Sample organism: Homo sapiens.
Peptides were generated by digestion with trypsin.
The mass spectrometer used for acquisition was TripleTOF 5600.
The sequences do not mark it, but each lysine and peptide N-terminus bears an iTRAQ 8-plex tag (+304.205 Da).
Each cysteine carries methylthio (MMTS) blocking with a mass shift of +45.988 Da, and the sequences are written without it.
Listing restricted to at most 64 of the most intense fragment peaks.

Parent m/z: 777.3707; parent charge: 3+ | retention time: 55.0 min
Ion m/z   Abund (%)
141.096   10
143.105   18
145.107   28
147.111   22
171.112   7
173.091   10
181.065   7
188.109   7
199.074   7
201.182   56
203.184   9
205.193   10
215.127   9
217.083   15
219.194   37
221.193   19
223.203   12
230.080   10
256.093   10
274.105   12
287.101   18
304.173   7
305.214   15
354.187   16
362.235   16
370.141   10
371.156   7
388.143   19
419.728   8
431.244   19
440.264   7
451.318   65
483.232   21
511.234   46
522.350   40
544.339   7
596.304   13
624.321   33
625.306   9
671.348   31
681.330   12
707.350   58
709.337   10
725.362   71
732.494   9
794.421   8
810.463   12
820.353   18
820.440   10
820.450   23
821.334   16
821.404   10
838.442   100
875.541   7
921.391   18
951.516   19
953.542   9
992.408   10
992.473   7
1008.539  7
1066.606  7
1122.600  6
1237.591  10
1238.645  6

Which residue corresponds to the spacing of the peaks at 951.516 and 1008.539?
The difference is 57.023, which corresponds to glycine (G), residue mass 57.021.

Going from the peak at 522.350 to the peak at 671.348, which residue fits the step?
The interval measures 148.998 and matches cysteine (C) with methylthio (MMTS) blocking, residue mass 148.997.

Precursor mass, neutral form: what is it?
In daltons, 2329.090, from (m/z − 1.00728) × 3.

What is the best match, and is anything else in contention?
1. GCITIIGGGDTATCCAK (0.99)

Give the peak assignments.
b5 838.44
b4 725.36
y1 451.32
b4-H2O 707.35
b2 511.23
y2 522.35
b3 624.32
y3 671.35
a2 483.23
b6 951.52
y4 820.35
y5 921.39
b1 362.24
intact tag 305.21
int DT 217.08
int GDT 274.11
int TA 173.09
b5-H2O 820.44
int GDT-H2O 256.09
b7 1008.54
int IG 171.11
b9 1122.60

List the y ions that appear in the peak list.
y1, y2, y3, y4 and y5.

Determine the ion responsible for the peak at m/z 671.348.
For m/z 671.348, the assignment is y3: the last 3 residues (CAK), charge 1+.